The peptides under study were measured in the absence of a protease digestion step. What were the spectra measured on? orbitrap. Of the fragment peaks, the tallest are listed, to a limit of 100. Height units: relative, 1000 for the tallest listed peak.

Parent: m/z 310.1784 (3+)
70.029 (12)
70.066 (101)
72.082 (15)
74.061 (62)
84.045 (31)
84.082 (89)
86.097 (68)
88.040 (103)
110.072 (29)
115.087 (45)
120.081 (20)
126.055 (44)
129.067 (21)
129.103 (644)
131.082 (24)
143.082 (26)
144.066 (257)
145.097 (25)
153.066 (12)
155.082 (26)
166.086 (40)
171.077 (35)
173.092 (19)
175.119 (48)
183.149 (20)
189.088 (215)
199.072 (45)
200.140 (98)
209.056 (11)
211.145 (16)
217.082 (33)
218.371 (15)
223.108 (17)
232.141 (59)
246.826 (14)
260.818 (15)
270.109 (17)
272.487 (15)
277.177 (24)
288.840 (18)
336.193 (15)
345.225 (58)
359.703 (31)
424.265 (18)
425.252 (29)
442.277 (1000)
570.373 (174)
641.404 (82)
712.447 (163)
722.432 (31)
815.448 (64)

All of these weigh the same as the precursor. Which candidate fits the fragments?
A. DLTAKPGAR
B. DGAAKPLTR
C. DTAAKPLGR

Candidate C.

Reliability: 99%
Fragment annotation: 70.066 is immonium P | 74.061 is immonium T | 84.082 is immonium K-NH3 | 86.097 is immonium L/I | 88.040 is a1+ | 115.087 is int. AA-CO | 143.082 is int. AA | 145.097 is int. TA-CO | 155.082 is int. TA-H2O | 173.092 is int. TA | 175.119 is y1+ | 183.149 is int. PL-CO | 189.088 is a2+ | 199.072 is b2-H2O+ | 200.140 is int. AK | 211.145 is int. PL | 217.082 is b2+ | 232.141 is y2+ | 270.109 is b3-H2O+ | 277.177 is y5-NH3++ | 345.225 is y3+ | 424.265 is y4-H2O+ | 425.252 is y4-NH3+ | 442.277 is y4+ | 570.373 is y5+ | 641.404 is y6+ | 712.447 is y7+